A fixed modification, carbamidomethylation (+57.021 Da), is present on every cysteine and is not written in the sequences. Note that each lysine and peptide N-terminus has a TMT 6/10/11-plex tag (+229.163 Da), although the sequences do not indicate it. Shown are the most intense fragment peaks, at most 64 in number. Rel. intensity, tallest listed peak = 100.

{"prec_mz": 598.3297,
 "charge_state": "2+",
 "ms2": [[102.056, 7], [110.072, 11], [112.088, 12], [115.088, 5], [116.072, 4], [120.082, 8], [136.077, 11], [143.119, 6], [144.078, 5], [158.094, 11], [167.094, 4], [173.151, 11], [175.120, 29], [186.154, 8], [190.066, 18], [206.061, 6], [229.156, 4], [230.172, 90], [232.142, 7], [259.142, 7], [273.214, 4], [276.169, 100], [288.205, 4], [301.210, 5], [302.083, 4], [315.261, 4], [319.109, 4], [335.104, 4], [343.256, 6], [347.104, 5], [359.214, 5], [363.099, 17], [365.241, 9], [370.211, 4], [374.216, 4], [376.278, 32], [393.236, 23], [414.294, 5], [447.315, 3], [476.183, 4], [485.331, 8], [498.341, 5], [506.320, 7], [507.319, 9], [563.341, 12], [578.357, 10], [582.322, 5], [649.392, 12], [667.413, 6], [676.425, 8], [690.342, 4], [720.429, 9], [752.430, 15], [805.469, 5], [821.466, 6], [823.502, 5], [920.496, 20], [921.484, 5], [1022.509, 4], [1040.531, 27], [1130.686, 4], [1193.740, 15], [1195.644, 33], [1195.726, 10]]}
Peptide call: YIGLEDTR
Estimated probability: 99%
Alternatives: nothing close
Monoisotopic mass: 1194.6447 Da | Precursor mass error: +0.1 ppm | Cleavages seen: 7 of 7 | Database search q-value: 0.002 | Source protein: Cystathionine beta-lyase (metC, Q0KBN9) | Termini: one end was not made by the enzyme | Residues whose order the peaks leave open: none
Identified fragments: {"y1": 175.120, "y2": 276.169, "y6": 690.342, "b1": 393.236, "b2": 506.320, "b3": 563.341, "b4": 676.425, "b5": 805.469, "b6": 920.496, "y1-NH3": 158.094, "y2-NH3": 259.142, "a1": 365.241, "imm(E)": 102.056, "imm(R-NH3)": 112.088, "imm(Y)": 136.077, "intact tag": 230.172}

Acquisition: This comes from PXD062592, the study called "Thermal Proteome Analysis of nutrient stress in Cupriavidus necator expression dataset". The analysed material came from Cupriavidus necator H16. Conditions of this sample: strain: H16; material: cells. Digestion: trypsin. Source instrument: Q Exactive. Peaks come from MaxQuant's processed lists, in which most multiply charged fragments are given as 1+.